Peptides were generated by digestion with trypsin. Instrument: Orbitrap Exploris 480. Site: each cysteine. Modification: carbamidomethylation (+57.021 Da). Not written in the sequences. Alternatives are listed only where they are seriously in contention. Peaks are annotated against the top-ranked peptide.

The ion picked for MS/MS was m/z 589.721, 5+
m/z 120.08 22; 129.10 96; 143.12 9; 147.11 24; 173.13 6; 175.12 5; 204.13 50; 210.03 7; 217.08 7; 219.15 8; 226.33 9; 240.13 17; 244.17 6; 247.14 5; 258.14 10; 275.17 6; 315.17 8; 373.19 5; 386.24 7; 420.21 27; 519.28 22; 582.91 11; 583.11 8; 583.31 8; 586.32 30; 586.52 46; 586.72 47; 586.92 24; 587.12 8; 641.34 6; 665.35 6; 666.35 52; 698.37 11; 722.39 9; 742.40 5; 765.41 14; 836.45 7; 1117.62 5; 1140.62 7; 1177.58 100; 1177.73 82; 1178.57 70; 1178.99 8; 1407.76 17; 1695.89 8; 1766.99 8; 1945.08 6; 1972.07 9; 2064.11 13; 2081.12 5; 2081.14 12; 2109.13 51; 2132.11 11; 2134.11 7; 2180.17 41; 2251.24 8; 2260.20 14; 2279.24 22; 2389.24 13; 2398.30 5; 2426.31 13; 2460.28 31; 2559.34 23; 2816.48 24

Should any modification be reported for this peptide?
Negative.

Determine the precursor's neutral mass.
The calculation (m/z − 1.00728) × 5 returns 2943.569 Da.

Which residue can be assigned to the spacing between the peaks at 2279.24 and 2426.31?
The peaks are 147.07 apart, matching phenylalanine (F) with residue mass 147.07.

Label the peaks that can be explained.
147.11 (y1 +K), 204.13 (y2 +G), 420.21 (y4 +SE), 519.28 (y5 +V), 666.35 (y6 +F), 765.41 (y7 +V), 836.45 (y8 +A), 742.40 (y14^2+), 2132.11 (y19), 2260.20 (y20 +K), 2389.24 (y21 +E), 2460.28 (y22 +A), 2559.34 (y23 +V), 2816.48 (y26 +GTV), 386.24 (b4), 1972.07 (b18), 2109.13 (b19 +H), 2180.17 (b20 +A), 2279.24 (b21 +V), 2426.31 (b22 +F), 129.10 (y1-H2O), 315.17 (y3-H2O), 722.39 (b13-H2O^2+), 2081.14 (a19), 2251.24 (a21), 2398.30 (a22), 586.32 (precursor-NH3^5+), 217.08 (internal-SE), 219.15 (internal-VF-CO), 240.13 (internal-EK-H2O), 247.14 (internal-VF), 258.14 (internal-EK), 120.08 (immonium F), 586.52 (precursor-NH3^5+ isotope), 586.72 (precursor-NH3^5+ 2nd isotope), 586.92 (precursor-NH3^5+ 3rd isotope)

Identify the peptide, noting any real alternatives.
KGTVVAEKERPHEGTRPVHAVFVSEGK, probability 0.99

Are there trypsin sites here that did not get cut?
n = 2; after K1 and K8.

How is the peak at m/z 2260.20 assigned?
mz=2260.20; ion=y20; description=the last 20 residues (KERPHEGTRPVHAVFVSEGK), charge 1+